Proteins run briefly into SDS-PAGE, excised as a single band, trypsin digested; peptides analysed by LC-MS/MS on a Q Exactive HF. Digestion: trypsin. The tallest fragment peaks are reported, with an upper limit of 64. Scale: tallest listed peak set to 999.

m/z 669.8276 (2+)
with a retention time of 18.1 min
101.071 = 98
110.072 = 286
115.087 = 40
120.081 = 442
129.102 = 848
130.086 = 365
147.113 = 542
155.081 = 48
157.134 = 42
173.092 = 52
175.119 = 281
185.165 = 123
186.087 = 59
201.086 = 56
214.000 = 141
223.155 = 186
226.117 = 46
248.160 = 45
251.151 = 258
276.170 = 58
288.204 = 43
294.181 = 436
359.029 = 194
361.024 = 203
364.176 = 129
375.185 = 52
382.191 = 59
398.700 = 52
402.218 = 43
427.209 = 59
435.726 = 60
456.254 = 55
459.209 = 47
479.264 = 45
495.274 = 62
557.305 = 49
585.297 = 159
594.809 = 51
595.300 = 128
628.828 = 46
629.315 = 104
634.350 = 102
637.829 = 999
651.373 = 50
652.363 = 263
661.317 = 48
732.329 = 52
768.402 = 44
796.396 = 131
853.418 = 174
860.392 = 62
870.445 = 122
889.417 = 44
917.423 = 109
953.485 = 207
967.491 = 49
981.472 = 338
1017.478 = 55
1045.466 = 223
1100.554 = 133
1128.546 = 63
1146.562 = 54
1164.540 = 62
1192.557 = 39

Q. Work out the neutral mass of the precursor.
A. Result 1337.641 Da; calc: (m/z − 1.00728) × 2.

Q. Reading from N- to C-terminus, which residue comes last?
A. Lysine (K)

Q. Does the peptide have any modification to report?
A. Yes. On the peptide: oxidation on M6.

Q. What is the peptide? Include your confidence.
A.
- LARDEM[+15.9949]QGQFK - 99%

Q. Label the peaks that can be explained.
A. 101.071 -> imm Q; 120.081 -> imm F; 129.102 -> y1-H2O; 130.086 -> y1-NH3; 147.113 -> y1; 157.134 -> a2; 276.170 -> y2-H2O; 294.181 -> y2; 456.254 -> b4; 459.209 -> b8^2; 479.264 -> y4; 557.305 -> a5; 585.297 -> b5; 637.829 -> precursor-CH4SO^2; 661.317 -> precursor-NH3^2; 732.329 -> b6; 796.396 -> b7-CH4SO; 853.418 -> b8-CH4SO; 860.392 -> b7; 889.417 -> a8; 917.423 -> b8; 981.472 -> b9-CH4SO; 1017.478 -> a9; 1045.466 -> b9; 1128.546 -> b10-CH4SO; 1164.540 -> a10; 1192.557 -> b10

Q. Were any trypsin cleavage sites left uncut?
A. Yes, 1: after R3.

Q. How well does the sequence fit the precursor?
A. m/z (calc) = 669.8272; error = +0.6 ppm.